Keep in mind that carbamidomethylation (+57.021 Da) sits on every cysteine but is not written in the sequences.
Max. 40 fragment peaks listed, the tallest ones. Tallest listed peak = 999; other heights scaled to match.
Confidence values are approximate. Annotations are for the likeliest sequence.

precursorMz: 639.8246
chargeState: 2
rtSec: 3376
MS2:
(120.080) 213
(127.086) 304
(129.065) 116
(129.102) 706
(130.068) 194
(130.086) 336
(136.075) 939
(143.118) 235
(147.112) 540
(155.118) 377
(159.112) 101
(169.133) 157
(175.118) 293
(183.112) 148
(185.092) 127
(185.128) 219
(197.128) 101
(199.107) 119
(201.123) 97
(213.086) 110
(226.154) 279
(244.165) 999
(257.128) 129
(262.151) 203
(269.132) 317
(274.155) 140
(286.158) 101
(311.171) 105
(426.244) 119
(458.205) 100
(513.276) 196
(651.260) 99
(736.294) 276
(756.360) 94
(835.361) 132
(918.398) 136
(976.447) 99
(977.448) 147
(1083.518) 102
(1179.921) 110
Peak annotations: 147.112: y1, 244.165: y2, 286.158: b2, 458.205: b4, 736.294: b6, 835.361: b7, 129.102: y1-H2O, 130.086: y1-NH3, 226.154: y2-H2O, 269.132: b2-NH3, 918.398: b8-H2O, 130.068: a1, 169.133: int VP-CO, 183.112: int VT-H2O, 197.128: int VP, 201.123: int VT, 136.075: Y immonium
Sequence: [Delta:H(2)C(2)]-MKGDYDVTVPK
Confidence: 90%
Mods: an acetaldehyde adduct on the N-terminus | Theoretical neutral mass: 1277.6326 Da | Precursor error: +1.6 ppm | Share of listed intensity explained: 60% | Bond coverage: 6 of 10 | Species: Homo sapiens | Precursor neutral mass: 1277.635 Da

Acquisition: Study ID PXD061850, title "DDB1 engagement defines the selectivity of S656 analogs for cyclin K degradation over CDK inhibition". The sample material stems from Homo sapiens. The study characterises S656, a molecular glue degrader that drives CRL4-dependent degradation of cyclin K, found in a phenotypic screen of primary acute myeloid leukemia specimens. Whole-proteome mass spectrometry compared OCI-AML5 cells treated for 5 hours with 8 µM S656 or DMSO vehicle in biological triplicate. Sample conditions: strain: OCI-AML5; material: cells. The enzyme used for digestion was trypsin. Acquired on Q Exactive HF with HCD.